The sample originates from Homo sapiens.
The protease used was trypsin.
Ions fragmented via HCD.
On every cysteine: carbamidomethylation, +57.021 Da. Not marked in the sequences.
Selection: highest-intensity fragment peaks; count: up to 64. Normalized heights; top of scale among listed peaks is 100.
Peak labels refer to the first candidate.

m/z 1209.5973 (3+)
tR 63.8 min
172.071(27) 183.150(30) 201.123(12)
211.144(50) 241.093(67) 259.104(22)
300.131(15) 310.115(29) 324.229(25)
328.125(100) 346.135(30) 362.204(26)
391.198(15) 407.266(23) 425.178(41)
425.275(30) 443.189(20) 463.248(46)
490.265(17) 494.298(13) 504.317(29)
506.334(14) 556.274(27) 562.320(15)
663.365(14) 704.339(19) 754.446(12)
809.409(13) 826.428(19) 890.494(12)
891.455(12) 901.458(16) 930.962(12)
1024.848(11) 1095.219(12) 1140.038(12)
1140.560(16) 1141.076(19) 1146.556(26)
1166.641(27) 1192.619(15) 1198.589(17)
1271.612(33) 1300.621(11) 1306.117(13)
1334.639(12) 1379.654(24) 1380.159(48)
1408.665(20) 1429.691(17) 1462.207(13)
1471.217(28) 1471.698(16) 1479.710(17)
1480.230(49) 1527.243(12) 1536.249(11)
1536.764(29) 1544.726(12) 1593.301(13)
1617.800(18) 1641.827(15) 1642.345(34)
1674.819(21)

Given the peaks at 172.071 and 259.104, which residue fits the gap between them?
That is a gap of 87.033, so it matches serine (S) (residue mass 87.032).

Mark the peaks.
362.204  y3+ +SQK
463.248  y4+ +T
562.320  y5+ +V
663.365  y6+ +T
826.428  y7+ +Y
704.339  y12++
1617.800  y14+ +PL
809.409  y14++
1674.819  y15+ +G
930.962  y17++ +SV
1140.560  y21++
1306.117  y24++ +TDD
1379.654  y25++ +F
1479.710  y27++ +TV
1536.249  y28++ +I
172.071  b2+ +(carb)-GA
259.104  b3+ +S
346.135  b4+ +S
443.189  b5+ +P
556.274  b6+ +L
1471.217  y27-NH3++
1527.243  y28-H2O++
241.093  b3-H2O+
328.125  b4-H2O+
425.178  b5-H2O+
1271.612  b25-NH3++
183.150  PL-CO internal
201.123  TV internal
211.144  PL internal
324.229  PLI internal
425.275  PLIT internal
1380.159  y25++ isotope

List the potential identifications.
(carb)-GASSPLITVFTDDKGAYSVGPLHSDLEYTVTSQK 0.99

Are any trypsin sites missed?
Uncut after K14; total 1.

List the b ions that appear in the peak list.
b2, b3, b4, b5 and b6.